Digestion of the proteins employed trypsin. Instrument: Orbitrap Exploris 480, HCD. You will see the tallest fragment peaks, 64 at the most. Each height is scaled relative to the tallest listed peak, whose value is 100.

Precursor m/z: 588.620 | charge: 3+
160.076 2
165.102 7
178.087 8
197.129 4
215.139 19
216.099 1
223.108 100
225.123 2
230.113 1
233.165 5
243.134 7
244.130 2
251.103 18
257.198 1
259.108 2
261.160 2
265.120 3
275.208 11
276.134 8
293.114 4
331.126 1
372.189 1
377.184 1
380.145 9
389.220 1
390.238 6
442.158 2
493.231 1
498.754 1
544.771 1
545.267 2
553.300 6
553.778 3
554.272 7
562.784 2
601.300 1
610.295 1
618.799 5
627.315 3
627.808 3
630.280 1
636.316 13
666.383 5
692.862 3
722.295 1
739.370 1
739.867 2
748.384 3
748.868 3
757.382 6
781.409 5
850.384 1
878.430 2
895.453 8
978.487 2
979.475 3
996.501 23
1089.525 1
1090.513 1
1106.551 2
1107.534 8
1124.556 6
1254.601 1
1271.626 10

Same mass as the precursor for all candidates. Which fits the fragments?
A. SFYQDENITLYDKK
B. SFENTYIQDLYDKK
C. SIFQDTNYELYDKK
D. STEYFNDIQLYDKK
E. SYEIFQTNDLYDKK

SYEIFQTNDLYDKK, listed as E. b and y ions matched to peaks: 4 for A, 5 for B, 4 for C, 4 for D and 17 for E.

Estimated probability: 99%
Identified fragments:
m/z 223.11: a2
m/z 996.50: y8
m/z 215.14: internal EI-CO
m/z 251.10: b2
m/z 636.32: y10 2+
m/z 275.21: y2
m/z 1271.63: y10
m/z 380.15: b3
m/z 276.13: internal FQ
m/z 895.45: y7
m/z 1107.53: y9-NH3
m/z 243.13: internal EI
m/z 554.27: y9-NH3 2+
m/z 1124.56: y9
m/z 553.30: y4
m/z 390.24: y3
m/z 757.38: y12 2+
m/z 666.38: y5
m/z 233.17: internal IF-CO
m/z 781.41: y6
m/z 293.11: internal YE
m/z 553.78: y9-H2O 2+
m/z 692.86: y11 2+
m/z 265.12: internal YE-CO
m/z 979.48: y8-NH3
m/z 748.87: y12-NH3 2+
m/z 627.81: y10-NH3 2+
m/z 627.32: y10-H2O 2+
m/z 261.16: internal IF
m/z 244.13: internal DK
m/z 562.78: y9 2+
m/z 1106.55: y9-H2O
m/z 978.49: y8-H2O
m/z 878.43: y7-NH3
m/z 225.12: internal EI-H2O
m/z 331.13: internal TND
m/z 493.23: b4
m/z 377.18: internal FQT
m/z 1254.60: y10-NH3
m/z 257.20: y2-H2O
m/z 216.10: internal TN
m/z 230.11: internal QT
m/z 389.22: internal IFQ
m/z 498.75: y8 2+